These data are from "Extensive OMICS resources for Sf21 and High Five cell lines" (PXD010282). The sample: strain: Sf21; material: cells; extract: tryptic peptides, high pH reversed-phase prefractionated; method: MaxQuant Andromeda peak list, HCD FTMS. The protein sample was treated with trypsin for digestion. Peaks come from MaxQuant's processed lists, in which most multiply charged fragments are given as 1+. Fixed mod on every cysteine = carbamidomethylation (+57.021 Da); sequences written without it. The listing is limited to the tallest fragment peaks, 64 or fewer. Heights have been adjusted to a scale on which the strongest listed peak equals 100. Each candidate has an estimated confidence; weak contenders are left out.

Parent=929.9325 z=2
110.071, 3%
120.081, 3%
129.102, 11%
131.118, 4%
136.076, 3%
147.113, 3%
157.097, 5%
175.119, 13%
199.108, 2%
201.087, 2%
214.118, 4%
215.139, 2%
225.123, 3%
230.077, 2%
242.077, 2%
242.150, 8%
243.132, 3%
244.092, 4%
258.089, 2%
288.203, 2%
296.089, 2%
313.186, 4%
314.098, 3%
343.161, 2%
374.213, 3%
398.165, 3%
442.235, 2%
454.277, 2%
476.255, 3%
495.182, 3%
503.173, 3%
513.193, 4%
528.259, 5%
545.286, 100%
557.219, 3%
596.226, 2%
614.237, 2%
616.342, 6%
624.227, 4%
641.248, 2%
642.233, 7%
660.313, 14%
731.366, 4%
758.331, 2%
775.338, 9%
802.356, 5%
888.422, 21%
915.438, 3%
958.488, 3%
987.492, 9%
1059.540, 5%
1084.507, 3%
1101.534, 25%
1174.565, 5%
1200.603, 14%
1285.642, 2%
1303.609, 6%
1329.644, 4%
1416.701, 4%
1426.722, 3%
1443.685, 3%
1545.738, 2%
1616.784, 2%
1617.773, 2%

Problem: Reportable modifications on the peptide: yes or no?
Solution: No modifications to list.

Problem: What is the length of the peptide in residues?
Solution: Length: 17 residues.

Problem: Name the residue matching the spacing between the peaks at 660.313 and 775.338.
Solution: The spacing of 115.025 matches aspartate (D), whose residue mass is 115.027.

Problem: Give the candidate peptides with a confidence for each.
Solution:
  GVGSDNEVNVLDDPCLR (0.99)

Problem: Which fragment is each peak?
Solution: a2 (129.102) | b2 (157.097) | y1 (175.119) | b3 (214.118) | int DN (230.077) | int NE (244.092) | int PC (258.089) | y2 (288.203) | int VNV (313.186) | int NEV (343.161) | b5-H2O (398.165) | b6-NH3 (513.193) | y4-NH3 (528.259) | y4 (545.286) | b7-H2O (641.248) | b7-NH3 (642.233) | y5 (660.313) | b8 (758.331) | y6 (775.338) | y7 (888.422) | y8 (987.492) | y9 (1101.534) | y10 (1200.603) | y11 (1329.644) | y12 (1443.685)

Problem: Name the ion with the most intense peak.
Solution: The peak at m/z 545.286 belongs to y4, i.e. the last 4 residues (PCLR), charge 1+.

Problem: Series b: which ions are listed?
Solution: b2, b3 and b8.

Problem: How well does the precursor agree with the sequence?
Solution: By calculation the m/z is 929.9336, which means an error of -1.2 ppm.

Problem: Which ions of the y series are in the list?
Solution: y1, y2, y4, y5, y6, y7, y8, y9, y10, y11 and y12.